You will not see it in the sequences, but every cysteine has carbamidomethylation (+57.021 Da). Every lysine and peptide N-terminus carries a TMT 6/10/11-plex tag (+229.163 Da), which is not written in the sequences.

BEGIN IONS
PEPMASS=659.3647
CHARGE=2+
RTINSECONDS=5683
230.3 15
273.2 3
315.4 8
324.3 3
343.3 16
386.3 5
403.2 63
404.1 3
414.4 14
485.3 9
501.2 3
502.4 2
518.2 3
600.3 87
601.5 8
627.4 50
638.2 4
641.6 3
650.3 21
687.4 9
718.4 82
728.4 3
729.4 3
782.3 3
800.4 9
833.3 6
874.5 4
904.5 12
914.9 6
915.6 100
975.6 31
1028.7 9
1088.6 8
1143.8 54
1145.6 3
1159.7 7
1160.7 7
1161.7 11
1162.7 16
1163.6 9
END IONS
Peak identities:
- 403.2: y3
- 518.2: y4
- 718.4: y6
- 833.3: y7
- 904.5: y8
- 975.6: y9
- 343.3: b1
- 414.4: b2
- 485.3: b3
- 600.3: b4
- 687.4: b5
- 800.4: b6
- 915.6: b7
- 1028.7: b8
- 1143.8: b9
- 273.2: y2-NH3
- 315.4: a1
- 650.3: precursor-H2O^2
- 404.1: y3 isotope
- 601.5: b4 isotope
Best match: LAADSLDLDR
Probability correct: 0.99
Runners-up: nothing close
PTMs: only the fixed ones
Formula: C53[13C]4H97N14[15N]O20
Calculated mass: 1316.7139 Da
Intensity explained: 77%
Backbone bonds with an ion: 9 of 9
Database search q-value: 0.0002
From protein: Arsenite methyltransferase (PAPYR_6940, A0ABQ8UHB6)
Residues: 681-690
Species: Paratrimastix pyriformis
Observed mass: 1316.715 Da
Order taken from the database: none

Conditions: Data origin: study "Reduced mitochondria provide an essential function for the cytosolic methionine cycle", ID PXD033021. Biological source: Paratrimastix pyriformis. Sample details: material: cells; tmt channels: differential centrifugation subcellular fractions (LOPIT). Protein cleavage by trypsin. Acquired on Orbitrap Fusion with CID. Fragment tolerance: 0.5 m/z.